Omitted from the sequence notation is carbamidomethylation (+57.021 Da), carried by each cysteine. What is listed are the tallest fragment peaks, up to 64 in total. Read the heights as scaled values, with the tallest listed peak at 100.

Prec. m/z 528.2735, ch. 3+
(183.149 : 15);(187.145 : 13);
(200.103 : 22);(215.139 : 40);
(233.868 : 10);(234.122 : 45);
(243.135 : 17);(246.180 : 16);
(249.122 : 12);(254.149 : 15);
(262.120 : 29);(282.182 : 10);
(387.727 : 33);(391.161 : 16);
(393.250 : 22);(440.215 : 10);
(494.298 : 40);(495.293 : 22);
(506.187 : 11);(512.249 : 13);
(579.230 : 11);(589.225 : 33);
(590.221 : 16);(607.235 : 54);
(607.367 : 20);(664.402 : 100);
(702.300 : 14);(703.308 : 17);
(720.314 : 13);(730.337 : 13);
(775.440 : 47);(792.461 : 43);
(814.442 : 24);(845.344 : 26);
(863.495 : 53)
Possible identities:
1) NFEDTIAQGITFVK: confident
Modified residues: none
Formula: C72H111N17O23
Calculated monoisotopic mass: 1581.8039 Da
Ion assignments:
(183.149 : 15) = unknown;(187.145 : 13) = internal TI-CO;
(200.103 : 22) = internal AQ;(215.139 : 40) = internal TI;
(233.868 : 10) = unknown;(234.122 : 45) = a2;
(243.135 : 17) = unknown;(246.180 : 16) = y2;
(249.122 : 12) = internal TF;(254.149 : 15) = unknown;
(262.120 : 29) = b2;(282.182 : 10) = unknown;
(387.727 : 33) = y7-H2O 2+;(391.161 : 16) = b3;
(393.250 : 22) = y3;(440.215 : 10) = unknown;
(494.298 : 40) = y4;(495.293 : 22) = unknown;
(506.187 : 11) = b4;(512.249 : 13) = unknown;
(579.230 : 11) = unknown;(589.225 : 33) = b5-H2O;
(590.221 : 16) = unknown;(607.235 : 54) = b5;
(607.367 : 20) = unknown;(664.402 : 100) = y6;
(702.300 : 14) = b6-H2O;(703.308 : 17) = unknown;
(720.314 : 13) = b6;(730.337 : 13) = unknown;
(775.440 : 47) = y7-NH3;(792.461 : 43) = y7;
(814.442 : 24) = unknown;(845.344 : 26) = unknown;
(863.495 : 53) = y8

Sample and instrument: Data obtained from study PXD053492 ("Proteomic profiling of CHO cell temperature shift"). Sampled organism(s): Cricetulus griseus. Sample conditions: strain: CHO-K1 (monoclonal antibody producing); material: cells; medium: SFM-II; treatment: temperature shift to 31 °C. Proteolysis was carried out with trypsin. The fragmentation method was HCD, and the measurements were made on Orbitrap Eclipse.